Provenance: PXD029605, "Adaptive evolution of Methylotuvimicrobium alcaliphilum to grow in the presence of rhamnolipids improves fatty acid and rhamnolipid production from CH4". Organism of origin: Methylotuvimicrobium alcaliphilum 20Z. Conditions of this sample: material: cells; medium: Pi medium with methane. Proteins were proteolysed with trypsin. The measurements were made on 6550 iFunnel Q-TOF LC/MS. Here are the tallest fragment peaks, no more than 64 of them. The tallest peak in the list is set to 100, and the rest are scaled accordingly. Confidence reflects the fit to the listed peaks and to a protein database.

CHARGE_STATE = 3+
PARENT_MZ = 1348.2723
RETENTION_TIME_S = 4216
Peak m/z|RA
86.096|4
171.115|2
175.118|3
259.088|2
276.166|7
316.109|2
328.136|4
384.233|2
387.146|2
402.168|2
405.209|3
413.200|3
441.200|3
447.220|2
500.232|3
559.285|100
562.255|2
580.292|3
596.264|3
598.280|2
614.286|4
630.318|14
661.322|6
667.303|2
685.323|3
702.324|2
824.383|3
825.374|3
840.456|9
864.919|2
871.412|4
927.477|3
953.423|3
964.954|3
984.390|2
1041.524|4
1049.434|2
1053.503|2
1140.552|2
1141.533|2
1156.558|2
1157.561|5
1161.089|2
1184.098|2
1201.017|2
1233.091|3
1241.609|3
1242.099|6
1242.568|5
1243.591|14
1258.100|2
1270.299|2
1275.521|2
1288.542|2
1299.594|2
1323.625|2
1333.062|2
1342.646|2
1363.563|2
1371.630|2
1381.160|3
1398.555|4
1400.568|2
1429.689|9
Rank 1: FLDADVYEDDTNYPDDLLAEEGLSVSDNSPLAPGETR (very high, 99%)
Modified residues: none
Calculated monoisotopic mass: 4041.8127 Da
Explained intensity: 68%
Protein match: Particulate methane monooxygenase, B subunit (pmoB, G4SZ64)
Taxon: Methylotuvimicrobium alcaliphilum
Neutral mass: 4041.795 Da
Order not shown by the fragments: F1-A4, D9-N12, P14-L18, A19-E20, E21-L23, P30-L31, P33-G34
Fragment annotation: L/I immonium at 86.10, y1 at 175.12, y2 at 276.17, y3 at 405.21, internal-PDDL at 441.20, b4 at 447.22, y5 at 559.29, b5 at 562.26, y6 at 630.32, b6 at 661.32, b7 at 824.38, y8 at 840.46, y17²⁺ at 864.92, y9 at 927.48, b8 at 953.42, y19²⁺ at 964.95, y10 at 1041.52, y11 at 1156.56, y24-NH3²⁺ at 1233.09, y24²⁺ at 1241.61, y12 at 1243.59, y13 at 1342.65, y26-NH3²⁺ at 1371.63, b12 at 1398.56, y14 at 1429.69